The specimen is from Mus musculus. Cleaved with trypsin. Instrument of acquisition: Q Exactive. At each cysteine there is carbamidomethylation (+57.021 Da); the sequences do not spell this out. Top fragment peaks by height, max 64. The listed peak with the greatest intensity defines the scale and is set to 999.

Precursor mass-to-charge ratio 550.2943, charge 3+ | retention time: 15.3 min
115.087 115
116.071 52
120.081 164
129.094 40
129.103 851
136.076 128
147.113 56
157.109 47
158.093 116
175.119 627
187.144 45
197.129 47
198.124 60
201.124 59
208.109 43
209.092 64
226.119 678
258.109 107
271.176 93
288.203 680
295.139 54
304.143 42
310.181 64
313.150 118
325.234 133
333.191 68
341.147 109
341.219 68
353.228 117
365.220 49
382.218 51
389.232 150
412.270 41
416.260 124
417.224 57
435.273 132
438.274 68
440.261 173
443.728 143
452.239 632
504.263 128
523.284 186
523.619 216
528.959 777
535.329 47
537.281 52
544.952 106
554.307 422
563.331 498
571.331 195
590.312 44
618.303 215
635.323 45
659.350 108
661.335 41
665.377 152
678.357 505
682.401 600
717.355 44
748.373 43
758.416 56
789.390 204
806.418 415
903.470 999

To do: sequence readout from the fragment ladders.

The precursor appears at m/z 550.2943 with charge 3+; its neutral mass is 1647.861 Da.

y series, read from the C-terminus, starting from water plus a proton (19.018):
y1 175.119: +156.101 = R
y2 288.203: +113.084 = L/I
y3 416.260: +128.057 = Q
y4 563.331: +147.071 = F
y5 678.357: +115.026 = D
y6 806.418: +128.061 = Q
y7 903.470: +97.052 = P
Beyond the last y ion, up to the whole peptide (MH+): 745.40 = an open gap

b ions, from the N-terminus, starting at a proton (1.007):
b2 304.143: +303.136 = a gap that could be M(+15.99) + R
b3 417.224: +113.081 = L/I
b4 504.263: +87.039 = S
b5 618.303: +114.040 = N

From b 618.303, y 903.470 and the neutral mass: 128.10 = K

The steps fix <gap 303.136>LSNKPQDFQLR, where a mass stands for residues that they leave open. I and L are not distinguished.

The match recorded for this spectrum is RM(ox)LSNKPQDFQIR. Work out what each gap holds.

- RM(ox): calculated 303.137, observed 303.136
Calculated mass 1647.852 Da; observed 1647.861 Da.

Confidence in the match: high
Peak identities: 903.470 -> y7+, 528.959 -> prec-CH4SO+++, 288.203 -> y2+, 226.119 -> PQ internal, 452.239 -> y7++, 175.119 -> y1+, 682.401 -> b6-CH4SO+, 678.357 -> y5+, 563.331 -> y4+, 554.307 -> b5-CH4SO+, 806.418 -> y6+, 618.303 -> b5+, 789.390 -> y6-NH3+, 440.261 -> b4-CH4SO+, 120.081 -> immonium F, 389.232 -> a3+, 443.728 -> y7-NH3++, 504.263 -> b4+, 416.260 -> y3+, 353.228 -> b3-CH4SO+, 158.093 -> y1-NH3+, 341.147 -> PQD internal, 271.176 -> y2-NH3+, 198.124 -> PQ-CO internal, 201.124 -> LS internal, 417.224 -> b3+, 157.109 -> y1-H2O+, 590.312 -> a5+, 304.143 -> b2+, 661.335 -> y5-NH3+